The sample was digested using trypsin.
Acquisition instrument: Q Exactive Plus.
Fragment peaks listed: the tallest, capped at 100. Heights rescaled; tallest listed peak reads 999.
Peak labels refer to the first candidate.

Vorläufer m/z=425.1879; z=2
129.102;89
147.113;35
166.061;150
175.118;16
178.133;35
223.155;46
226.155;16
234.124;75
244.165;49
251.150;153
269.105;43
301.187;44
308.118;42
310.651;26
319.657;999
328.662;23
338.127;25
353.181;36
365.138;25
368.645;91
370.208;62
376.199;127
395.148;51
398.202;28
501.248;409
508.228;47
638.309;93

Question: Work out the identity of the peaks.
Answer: 129.102 (y1-H2O), 147.113 (y1), 223.155 (a2), 226.155 (y2-H2O), 244.165 (y2), 251.150 (b2), 269.105 (internal HM), 301.187 (y3), 319.657 (y6-H3PO4++), 368.645 (y6++), 370.208 (y4-H3PO4), 376.199 (precursor-H3PO4++), 501.248 (y5-H3PO4), 508.228 (b5-H3PO4), 638.309 (y6-H3PO4)

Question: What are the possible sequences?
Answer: IHMS[Phospho]GPK - 0.99

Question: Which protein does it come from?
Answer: Neuroblast differentiation-associated protein AHNAK (AHNAK, Q09666), residues 5028 to 5034.